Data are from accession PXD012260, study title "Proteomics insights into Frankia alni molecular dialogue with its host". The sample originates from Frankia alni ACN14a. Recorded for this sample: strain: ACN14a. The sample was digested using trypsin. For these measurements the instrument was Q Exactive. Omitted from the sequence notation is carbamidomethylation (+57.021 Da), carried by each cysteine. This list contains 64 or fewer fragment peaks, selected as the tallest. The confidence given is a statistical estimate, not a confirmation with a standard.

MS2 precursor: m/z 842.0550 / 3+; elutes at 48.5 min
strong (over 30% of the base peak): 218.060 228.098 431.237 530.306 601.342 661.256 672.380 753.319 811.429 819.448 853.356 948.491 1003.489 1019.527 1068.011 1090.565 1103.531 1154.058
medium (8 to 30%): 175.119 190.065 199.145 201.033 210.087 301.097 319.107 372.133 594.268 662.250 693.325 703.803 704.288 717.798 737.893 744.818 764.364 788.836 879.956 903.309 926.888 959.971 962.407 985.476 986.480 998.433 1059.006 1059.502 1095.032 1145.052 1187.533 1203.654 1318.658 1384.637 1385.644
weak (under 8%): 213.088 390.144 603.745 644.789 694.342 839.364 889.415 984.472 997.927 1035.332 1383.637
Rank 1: GCTAESCHFRDLAAEFAAVGAQR (99%)
Modified residues: only the fixed ones
Elemental formula: C105H162N34O35S2
Mass error: +1.9 ppm
Matched intensity: 81%
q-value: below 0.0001
From protein: thioredoxin-dependent peroxiredoxin (bcp, Q0RHE5)
Location: 56-78
Measured neutral mass: 2523.143 Da
Order taken from the database: G1-C2, G20-Q22
Peak labels:
* 175.119 = y(1)
* 431.237 = y(4)
* 530.306 = y(5)
* 601.342 = y(6)
* 672.380 = y(7)
* 819.448 = y(8)
* 948.491 = y(9)
* 1019.527 = y(10)
* 1090.565 = y(11)
* 1203.654 = y(12)
* 737.893 = y(14)++
* 811.429 = y(15)++
* 879.956 = y(16)++
* 959.971 = y(17)++
* 1003.489 = y(18)++
* 1068.011 = y(19)++
* 1103.531 = y(20)++
* 1154.058 = y(21)++
* 218.060 = b(2)
* 319.107 = b(3)
* 390.144 = b(4)
* 903.309 = b(8)
* 603.745 = b(10)++
* 661.256 = b(11)++
* 717.798 = b(12)++
* 753.319 = b(13)++
* 788.836 = b(14)++
* 853.356 = b(15)++
* 926.888 = b(16)++
* 962.407 = b(17)++
* 997.927 = b(18)++
* 1059.006 = y(19)-H2O++
* 1059.502 = y(19)-NH3++
* 1145.052 = y(21)-H2O++
* 301.097 = b(3)-H2O
* 372.133 = b(4)-H2O
* 190.065 = a(2)
* 998.433 = b(18)++ isotope